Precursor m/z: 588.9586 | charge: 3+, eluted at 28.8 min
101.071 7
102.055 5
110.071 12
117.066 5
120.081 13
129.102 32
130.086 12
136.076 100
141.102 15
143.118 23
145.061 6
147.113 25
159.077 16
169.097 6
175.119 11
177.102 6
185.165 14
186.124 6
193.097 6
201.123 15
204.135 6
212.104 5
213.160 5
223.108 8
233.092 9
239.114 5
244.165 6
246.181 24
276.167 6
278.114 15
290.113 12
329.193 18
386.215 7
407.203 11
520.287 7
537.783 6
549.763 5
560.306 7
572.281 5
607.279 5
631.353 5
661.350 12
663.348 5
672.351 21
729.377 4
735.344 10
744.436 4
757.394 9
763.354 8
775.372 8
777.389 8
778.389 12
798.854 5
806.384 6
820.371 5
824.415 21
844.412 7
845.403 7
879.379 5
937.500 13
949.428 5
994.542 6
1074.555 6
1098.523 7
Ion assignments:
101.071 Q immonium
110.071 H immonium
117.066 a2
129.102 y1-H2O
130.086 y1-NH3
136.076 Y immonium
141.102 int PA-CO
145.061 b2
147.113 y1
169.097 int PA
212.104 int NP
239.114 int TH
246.181 y2
278.114 int YN
290.113 b3-H2O
407.203 int PATH
520.287 int PATHI
537.783 y9++
560.306 y5
661.350 y6
663.348 y12-H2O++
672.351 y12++
729.377 y13++
824.415 y7
937.500 y8
1074.555 y9
Plausible peptides: {"GSYNPATHIYTAQDVK": "very high"}
Modified residues: none; Molecular formula: C78H117N21O26; Calculated mass: 1763.8479 Da; Error: +3.5 ppm; Bond coverage: 10 of 15; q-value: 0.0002; Protein: Beta-hexosaminidase (HEXA, A0A5F5PPC4); Residues: 225-240; Measured neutral mass: 1763.854 Da; Order not fixed by the main ion series: G1-S2, P5-T7, A12-D14

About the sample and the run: Source organism: Equus caballus. Recorded for this sample: material: embryo (conceptus). The proteins were cleaved with trypsin. Note that the data were acquired on Q Exactive HF with HCD fragmentation.